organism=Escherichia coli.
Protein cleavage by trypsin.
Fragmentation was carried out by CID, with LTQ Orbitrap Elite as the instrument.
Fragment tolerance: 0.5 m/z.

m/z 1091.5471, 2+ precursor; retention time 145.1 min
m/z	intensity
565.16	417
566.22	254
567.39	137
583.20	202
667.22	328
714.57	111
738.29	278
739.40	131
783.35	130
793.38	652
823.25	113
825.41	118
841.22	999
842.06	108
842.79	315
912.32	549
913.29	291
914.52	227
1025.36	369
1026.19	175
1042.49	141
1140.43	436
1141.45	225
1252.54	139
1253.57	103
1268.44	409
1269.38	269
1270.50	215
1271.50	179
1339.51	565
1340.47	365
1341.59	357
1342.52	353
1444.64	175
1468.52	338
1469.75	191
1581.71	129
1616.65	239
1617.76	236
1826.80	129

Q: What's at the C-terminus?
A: Lysine, written K.

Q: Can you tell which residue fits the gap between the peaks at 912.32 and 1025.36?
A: The separation is 113.04, consistent with leucine or isoleucine (L/I) at residue mass 113.08.

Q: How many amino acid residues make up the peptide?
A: A total of 22 residues.

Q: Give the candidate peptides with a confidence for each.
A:
#1 GLSVLMLEAQDLACATSSASSK | near certain

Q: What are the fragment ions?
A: 566.22 -> y6, 583.20 -> b6-H2O, 667.22 -> y7, 738.29 -> y8, 739.40 -> y8 isotope, 823.25 -> y9-H2O, 825.41 -> b8-H2O, 841.22 -> y9, 842.06 -> y9 isotope, 912.32 -> y10, 913.29 -> y10 isotope, 1025.36 -> y11, 1026.19 -> y11 isotope, 1042.49 -> b10, 1140.43 -> y12, 1141.45 -> y12 isotope, 1252.54 -> b12-H2O, 1268.44 -> y13, 1269.38 -> y13 isotope, 1339.51 -> y14, 1340.47 -> y14 isotope, 1444.64 -> b14, 1468.52 -> y15, 1581.71 -> y16, 1616.65 -> b16, 1617.76 -> b16 isotope

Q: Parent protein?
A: Aerobic glycerol-3-phosphate dehydrogenase (glpD, P13035), residues 26 to 47.

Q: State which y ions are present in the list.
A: y6, y7, y8, y9, y10, y11, y12, y13, y14, y15 and y16.

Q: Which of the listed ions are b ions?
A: b10, b14 and b16.